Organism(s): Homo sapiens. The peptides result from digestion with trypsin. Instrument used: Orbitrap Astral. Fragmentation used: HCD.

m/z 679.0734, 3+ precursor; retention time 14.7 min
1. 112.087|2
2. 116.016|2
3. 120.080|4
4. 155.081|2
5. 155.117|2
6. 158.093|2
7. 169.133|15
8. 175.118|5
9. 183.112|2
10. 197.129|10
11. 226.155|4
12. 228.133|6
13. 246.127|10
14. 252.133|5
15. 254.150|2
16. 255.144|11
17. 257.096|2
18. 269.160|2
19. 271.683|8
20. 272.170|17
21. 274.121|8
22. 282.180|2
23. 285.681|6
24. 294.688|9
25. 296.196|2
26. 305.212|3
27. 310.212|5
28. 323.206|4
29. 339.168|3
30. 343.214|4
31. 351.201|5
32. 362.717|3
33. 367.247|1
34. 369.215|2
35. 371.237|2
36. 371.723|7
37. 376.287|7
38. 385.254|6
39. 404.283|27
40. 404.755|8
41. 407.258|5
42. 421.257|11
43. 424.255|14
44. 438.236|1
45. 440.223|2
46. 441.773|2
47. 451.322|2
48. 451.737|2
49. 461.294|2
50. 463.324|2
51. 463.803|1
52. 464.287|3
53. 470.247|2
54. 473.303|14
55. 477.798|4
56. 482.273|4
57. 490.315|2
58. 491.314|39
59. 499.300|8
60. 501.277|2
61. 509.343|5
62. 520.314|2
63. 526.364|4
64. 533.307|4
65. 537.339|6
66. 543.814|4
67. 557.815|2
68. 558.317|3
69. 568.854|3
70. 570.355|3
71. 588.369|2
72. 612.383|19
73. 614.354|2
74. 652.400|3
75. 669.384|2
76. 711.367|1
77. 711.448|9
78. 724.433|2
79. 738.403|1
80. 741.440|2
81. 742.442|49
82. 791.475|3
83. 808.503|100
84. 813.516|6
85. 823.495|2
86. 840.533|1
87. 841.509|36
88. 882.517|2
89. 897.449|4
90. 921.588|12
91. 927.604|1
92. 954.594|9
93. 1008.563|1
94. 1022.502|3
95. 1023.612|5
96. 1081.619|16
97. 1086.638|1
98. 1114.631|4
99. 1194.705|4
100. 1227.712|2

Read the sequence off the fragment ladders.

The precursor at m/z 679.0734, charge 3+, has a neutral mass of 2034.198 Da.

y ladder as read from the C-terminus, with water plus a proton (19.018) as the base:
y1 175.118: +156.100 = R
y2 272.170: +97.052 = P
y3 385.254: +113.084 = L/I
y4 499.300: +114.046 = N
y5 612.383: +113.083 = L/I
y6 711.448: +99.065 = V
y7 808.503: +97.055 = P
y8 921.588: +113.085 = L/I
y9 1081.619: +160.031 = C(+57.02)
y10 1194.705: +113.086 = L/I
Last y -> MH+ (whole peptide): 840.50 = residues left unassigned

Start at 1.007 (a proton) and follow the b series from the N-terminus:
b1 404.283: +403.276 = V with the terminal +304.21
b2 491.314: +87.031 = S
b3 588.369: +97.055 = P
b5 742.442: +154.073 = a gap consistent with G + P
b6 841.509: +99.067 = V
b7 954.594: +113.085 = L/I
b8 1114.631: +160.037 = C(+57.02)
b9 1227.712: +113.081 = L/I

So far the sequence reads (+304.21)-VSP[154.073 Da]VLC(+57.02)LPVLNLPR, with masses in place of the unread parts. L stands for leucine or isoleucine, which have the same mass.

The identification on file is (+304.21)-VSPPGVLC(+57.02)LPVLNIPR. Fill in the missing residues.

PG weighs 154.074, for the gap of 154.073.
Its calculated mass is 2034.198 Da, and the precursor gives 2034.198.

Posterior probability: 0.99
Fragment assignments:
mz,ion
112.087,R-NH3 immonium
155.081,int. PG
158.093,y1-NH3
169.133,int. PV-CO
175.118,y1
197.129,int. PV
228.133,int. LN
246.127,int. LC(+57.02)-CO
252.133,int. PPG
254.150,int. PGV
255.144,y2-NH3
272.170,y2
274.121,int. LC(+57.02)
305.212,whole tag
310.212,int. LPV
339.168,int. SPPG
351.201,int. PPGV
367.247,y3-H2O
376.287,a1
385.254,y3
404.283,b1
404.755,y7^2
424.255,int. PVLN
461.294,y8^2
463.324,a2
464.287,int. PPGVL
470.247,int. C(+57.02)LPV
473.303,b2-H2O
482.273,y4-NH3
491.314,b2
499.300,y4
537.339,int. PVLNI
570.355,b3-H2O
588.369,b3
612.383,y5
711.448,y6
724.433,y13^2
742.442,b5
791.475,y7-NH3
808.503,y7
813.516,a6
823.495,b6-H2O
841.509,b6
921.588,y8
954.594,b7
1081.619,y9
1114.631,b8
1194.705,y10
1227.712,b9